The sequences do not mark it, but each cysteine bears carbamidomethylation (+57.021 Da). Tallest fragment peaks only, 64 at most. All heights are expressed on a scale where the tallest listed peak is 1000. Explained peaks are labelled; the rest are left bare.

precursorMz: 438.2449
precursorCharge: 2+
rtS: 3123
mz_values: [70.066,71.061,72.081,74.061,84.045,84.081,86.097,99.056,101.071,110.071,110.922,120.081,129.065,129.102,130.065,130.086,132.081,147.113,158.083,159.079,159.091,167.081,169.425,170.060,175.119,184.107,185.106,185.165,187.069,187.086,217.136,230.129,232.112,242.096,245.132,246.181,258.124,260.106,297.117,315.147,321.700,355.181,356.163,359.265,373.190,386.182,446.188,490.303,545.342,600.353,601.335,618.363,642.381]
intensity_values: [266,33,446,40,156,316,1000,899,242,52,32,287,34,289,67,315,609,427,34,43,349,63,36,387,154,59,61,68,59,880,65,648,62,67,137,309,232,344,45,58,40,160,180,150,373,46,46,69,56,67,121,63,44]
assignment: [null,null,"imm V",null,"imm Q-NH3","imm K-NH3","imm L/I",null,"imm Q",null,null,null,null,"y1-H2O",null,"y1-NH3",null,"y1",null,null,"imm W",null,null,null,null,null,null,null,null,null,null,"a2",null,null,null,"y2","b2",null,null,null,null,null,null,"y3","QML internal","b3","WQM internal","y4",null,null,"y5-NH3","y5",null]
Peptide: AWQMLVK 0.99
Modifications: none | Elemental formula: C41H66N10O9S | Monoisotopic mass: 874.4735 Da | Intensity explained: 50% | Bonds covered: 5 of 6 | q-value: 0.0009 | Protein match: DNA polymerase III subunit gamma/tau (dnaX, A0A1I7MVL8) | Protein positions: 355-361 | Neutral mass: 874.475 Da

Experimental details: Origin (species): Hyphomicrobium sp. MC8b. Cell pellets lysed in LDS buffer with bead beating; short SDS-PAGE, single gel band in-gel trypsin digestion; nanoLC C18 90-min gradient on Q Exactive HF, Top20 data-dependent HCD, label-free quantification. Sample details: strain: MC8b; material: cells; medium: mineral minimal medium; time: exponential phase; genome: PRJEB40967. The digest was prepared with trypsin. Spectra were acquired on Q Exactive HF.